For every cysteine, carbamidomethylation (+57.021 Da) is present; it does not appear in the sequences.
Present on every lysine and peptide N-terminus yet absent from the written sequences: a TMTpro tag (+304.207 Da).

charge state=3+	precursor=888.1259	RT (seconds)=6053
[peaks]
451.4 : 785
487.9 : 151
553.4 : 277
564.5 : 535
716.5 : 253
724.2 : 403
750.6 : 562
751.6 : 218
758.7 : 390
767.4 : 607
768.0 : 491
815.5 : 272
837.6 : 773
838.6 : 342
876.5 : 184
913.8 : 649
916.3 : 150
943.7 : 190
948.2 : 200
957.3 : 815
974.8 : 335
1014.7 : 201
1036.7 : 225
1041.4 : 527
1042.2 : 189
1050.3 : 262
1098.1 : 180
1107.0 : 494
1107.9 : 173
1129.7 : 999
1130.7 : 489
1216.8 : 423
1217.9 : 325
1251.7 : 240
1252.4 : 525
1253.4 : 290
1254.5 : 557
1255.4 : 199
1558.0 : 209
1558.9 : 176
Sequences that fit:
  TFYVQADSPEDMHSWIK, 0.99
Mods: only the fixed ones | Formula: C109[13C]14H182N24[15N]4O35S | Calculated mass: 2661.3394 Da | Explained intensity: 62% | Cleavages seen: 13 of 16 | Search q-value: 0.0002 | Species: Homo sapiens | Order not fixed by the main ion series: T1-F2, P9-D11
Interpreted peaks: b14++ at 957.3, y1 at 451.4, y4 at 837.6, b13++ at 913.8, y10++ at 767.4, y3 at 750.6, y2 at 564.5, b16++ at 1107.0, b8 at 1216.8, y9++ at 724.2, y4 iso1 at 838.6, y5 at 974.8, b8 iso1 at 1217.9, b2 at 553.4, b4 at 815.5, b15++ at 1050.3, b3 at 716.5, y3 iso1 at 751.6, b11 at 1558.0, b6 at 1014.7, b14-H2O++ at 948.2, b5 at 943.7, b11 iso1 at 1558.9, y5++ at 487.9

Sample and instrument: Origin (species): Homo sapiens. The study maps protein targets of stereochemically defined, alkyne-tagged tryptoline acrylamide electrophiles (stereoprobes) in human cancer cells. It combines protein-directed and cysteine-directed activity-based protein profiling of compound-treated cells. Each run appears to combine several compound treatments in one multiplexed sample. The protease here was trypsin. Tandem mass spectra were obtained by CID. Fragment masses are of low resolution, good to about 0.5 m/z.